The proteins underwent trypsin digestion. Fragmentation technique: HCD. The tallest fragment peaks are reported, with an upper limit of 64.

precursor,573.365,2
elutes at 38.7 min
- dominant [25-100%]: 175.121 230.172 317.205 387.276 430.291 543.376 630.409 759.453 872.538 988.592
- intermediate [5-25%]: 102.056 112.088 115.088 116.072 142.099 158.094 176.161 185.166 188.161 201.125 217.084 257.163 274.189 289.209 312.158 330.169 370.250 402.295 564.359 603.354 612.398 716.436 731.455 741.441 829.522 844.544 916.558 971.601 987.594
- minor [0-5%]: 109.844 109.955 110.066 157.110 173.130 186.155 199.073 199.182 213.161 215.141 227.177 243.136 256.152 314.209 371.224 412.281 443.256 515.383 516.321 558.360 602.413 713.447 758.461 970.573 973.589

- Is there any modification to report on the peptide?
  Yes, namely a TMT 6/10/11-plex tag on the N-terminus.

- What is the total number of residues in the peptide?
  Residues: 8.

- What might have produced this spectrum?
  [+229.1629]-SILSELVR [0.99]

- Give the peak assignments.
  175.121 y1, 274.189 y2, 387.276 y3, 516.321 y4, 603.354 y5, 716.436 y6, 829.522 y7, 317.205 b1, 430.291 b2, 543.376 b3, 630.409 b4, 759.453 b5, 872.538 b6, 971.601 b7, 157.110 y1-H2O, 158.094 y1-NH3, 257.163 y2-NH3, 370.250 y3-NH3, 412.281 b2-H2O, 612.398 b4-H2O, 741.441 b5-H2O, 289.209 a1, 402.295 a2, 515.383 a3, 602.413 a4, 731.455 a5, 844.544 a6, 564.359 precursor-H2O^2, 173.130 internal LS-CO, 185.166 internal LV-CO, 199.073 internal SE-H2O, 199.182 internal IL-CO, 201.125 internal LS, 213.161 internal LV, 215.141 internal EL-CO, 217.084 internal SE, 227.177 internal IL, 243.136 internal EL, 312.158 internal LSE-H2O, 314.209 internal ILS, 330.169 internal LSE, 443.256 internal ILSE, 102.056 immonium E, 112.088 immonium R-NH3, 230.172 tag ion

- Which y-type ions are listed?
  y1, y2, y3, y4, y5, y6 and y7.